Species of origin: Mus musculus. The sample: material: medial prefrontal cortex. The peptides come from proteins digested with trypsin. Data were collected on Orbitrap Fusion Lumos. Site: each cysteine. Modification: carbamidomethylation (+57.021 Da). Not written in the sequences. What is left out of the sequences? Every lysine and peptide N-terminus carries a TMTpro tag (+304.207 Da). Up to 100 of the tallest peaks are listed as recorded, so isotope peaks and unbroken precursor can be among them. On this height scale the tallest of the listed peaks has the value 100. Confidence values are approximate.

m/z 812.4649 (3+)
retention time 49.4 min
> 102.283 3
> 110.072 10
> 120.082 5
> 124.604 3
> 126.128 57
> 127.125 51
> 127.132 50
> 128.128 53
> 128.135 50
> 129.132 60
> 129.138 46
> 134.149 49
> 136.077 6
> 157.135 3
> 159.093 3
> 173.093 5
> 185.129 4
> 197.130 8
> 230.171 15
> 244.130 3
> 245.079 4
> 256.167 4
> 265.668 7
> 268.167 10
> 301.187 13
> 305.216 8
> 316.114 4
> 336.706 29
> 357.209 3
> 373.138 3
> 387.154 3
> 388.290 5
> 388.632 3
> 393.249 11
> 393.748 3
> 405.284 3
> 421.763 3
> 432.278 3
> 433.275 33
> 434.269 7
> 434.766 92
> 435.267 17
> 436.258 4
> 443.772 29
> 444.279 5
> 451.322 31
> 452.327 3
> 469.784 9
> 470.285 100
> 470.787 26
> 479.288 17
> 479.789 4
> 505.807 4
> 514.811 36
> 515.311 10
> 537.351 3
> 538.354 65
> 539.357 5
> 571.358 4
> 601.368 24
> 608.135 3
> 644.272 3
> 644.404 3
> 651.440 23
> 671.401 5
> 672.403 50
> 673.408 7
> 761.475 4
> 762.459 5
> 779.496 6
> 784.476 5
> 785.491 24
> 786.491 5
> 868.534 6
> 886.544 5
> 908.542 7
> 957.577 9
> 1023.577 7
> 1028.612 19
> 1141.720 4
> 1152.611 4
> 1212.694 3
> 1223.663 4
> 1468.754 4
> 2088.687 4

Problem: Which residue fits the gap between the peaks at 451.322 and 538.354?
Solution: The gap is 87.032, which matches serine (S), residue mass 87.032.

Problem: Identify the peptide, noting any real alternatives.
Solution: QPAALTAALAAEDEQLSK
Match confidence: secure, 99%
Other candidates: none close

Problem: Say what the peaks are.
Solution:
- 538.354: y2
- 129.132: reporter
- 126.128: reporter
- 128.128: reporter
- 127.125: reporter
- 127.132: reporter
- 672.403: b4
- 128.135: reporter
- 134.149: reporter
- 129.138: reporter
- 433.275: b1
- 451.322: y1
- 785.491: b5
- 601.368: b3
- 651.440: y3
- 1028.612: b8
- 957.577: b7
- 305.216: tag ion
- 1023.577: y6
- 673.408: b4 isotope
- 908.542: y5
- 779.496: y4
- 868.534: b6-H2O
- 886.544: b6
- 786.491: b5 isotope
- 539.357: y2 isotope
- 1152.611: y7
- 256.167: internal AAL
- 316.114: internal AED
- 1223.663: y8
- 373.138: internal DEQ
- 387.154: internal AAED
- 452.327: y1 isotope
- 405.284: a1
- 244.130: internal TAA